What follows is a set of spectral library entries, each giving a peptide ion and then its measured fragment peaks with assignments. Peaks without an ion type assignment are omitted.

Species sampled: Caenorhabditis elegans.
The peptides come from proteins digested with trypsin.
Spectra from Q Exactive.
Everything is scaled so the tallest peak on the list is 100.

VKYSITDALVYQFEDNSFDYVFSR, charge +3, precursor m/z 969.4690
228.171:14 "b2"
249.123:7 "int(FE-CO)"
262.151:40 "y2"
277.117:14 "int(FE)"
292.129:62 "int(YQ)"
300.155:7 "int(DAL)"
392.195:9 "y3-NH3"
401.202:10 "int(ITDA)"
409.220:100 "y3"
439.200:8 "int(YQF)"
492.281:7 "int(KYSI)"
508.289:43 "y4"
568.238:6 "int(YQFE)"
591.353:12 "b5"
671.351:84 "y5"
682.373:7 "b12-H2O²⁺"
786.379:69 "y6"
807.419:16 "b7"
860.456:8 "b8-H2O"
878.465:32 "b8"
933.447:76 "y7"
963.549:8 "a9"
973.538:12 "b9-H2O"
991.547:83 "b9"
1020.480:64 "y8"
1090.615:94 "b10"
1134.523:61 "y9"
1232.524:23 "y10-NH3"
1249.550:89 "y10"
1253.679:24 "b11"
1360.581:12 "y11-H2O"
1361.577:25 "y11-NH3"
1378.593:71 "y11"
1508.639:20 "y12-NH3"
1525.661:82 "y12"
1636.693:13 "y13-NH3"
1653.720:9 "y13"
1816.786:14 "y14"
Posterior probability: 99%

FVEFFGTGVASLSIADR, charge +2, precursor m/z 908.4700
175.119:28 "y1"
219.149:33 "a2"
247.144:36 "b2"
295.145:6 "int(FF)"
376.185:35 "b3"
523.255:10 "b4"
561.301:8 "y5"
656.373:34 "y6-H2O"
832.452:48 "y8"
988.541:44 "y10"
1089.588:28 "y11"
1146.615:100 "y12"
1293.677:32 "y13"
Posterior probability: 99%